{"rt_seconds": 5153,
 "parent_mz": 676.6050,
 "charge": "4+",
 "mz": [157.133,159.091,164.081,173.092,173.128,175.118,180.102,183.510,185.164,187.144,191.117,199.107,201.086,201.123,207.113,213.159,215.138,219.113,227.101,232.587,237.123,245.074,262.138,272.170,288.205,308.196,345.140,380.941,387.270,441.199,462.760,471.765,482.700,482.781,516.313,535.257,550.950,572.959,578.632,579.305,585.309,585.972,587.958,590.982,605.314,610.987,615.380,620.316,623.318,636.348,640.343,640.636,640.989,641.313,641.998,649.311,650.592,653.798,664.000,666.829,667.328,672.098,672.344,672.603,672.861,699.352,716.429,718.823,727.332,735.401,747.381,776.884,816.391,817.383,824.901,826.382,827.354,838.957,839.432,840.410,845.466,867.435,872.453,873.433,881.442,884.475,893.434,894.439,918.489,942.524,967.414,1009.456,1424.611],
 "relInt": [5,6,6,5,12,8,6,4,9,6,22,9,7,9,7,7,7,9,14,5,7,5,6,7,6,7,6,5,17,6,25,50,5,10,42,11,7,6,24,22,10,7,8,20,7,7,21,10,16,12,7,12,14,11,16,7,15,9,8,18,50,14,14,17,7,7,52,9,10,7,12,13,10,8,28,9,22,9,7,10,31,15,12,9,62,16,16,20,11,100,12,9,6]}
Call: KYQDYEVTVHKEQIPETVEVIR, probability 99%
Mods: none
Chemical formula: C121H191N31O39
Error: -0.2 ppm
Bonds covered: 10 of 21
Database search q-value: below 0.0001
Source protein: CRISPR-associated protein Csd2 (ABID13_003374, A0ABV2G0B4)
Taxon: Enterocloster citroniae
Observed mass: 2702.391 Da
Peak assignments: {"y8": 942.52, "b14 2+": 881.44, "y6": 716.43, "y8 2+": 471.77, "y4": 516.31, "y7": 845.47, "b13 2+": 824.90, "y8-H2O 2+": 462.76, "b6": 827.35, "y5": 615.38, "y3": 387.27, "precursor-NH3 4+": 672.34, "int PE": 227.10, "precursor-H2O 4+": 672.10, "int VT-CO": 173.13, "b15 3+": 620.32, "b13-NH3 2+": 816.39, "b8-H2O": 1009.46, "int VT": 201.12, "int VI-CO": 185.16, "int PE-CO": 199.11, "b14 3+": 587.96, "y1": 175.12, "y5 2+": 308.20, "int VI": 213.16, "y2": 288.21}

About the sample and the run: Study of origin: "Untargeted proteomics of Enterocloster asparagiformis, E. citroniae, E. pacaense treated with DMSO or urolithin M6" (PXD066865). Recorded for this sample: material: cell lysate; treatment: vehicle (DMSO); time: 4 h. Cleavage enzyme: trypsin. The mass spectrometer used for acquisition was Orbitrap Fusion.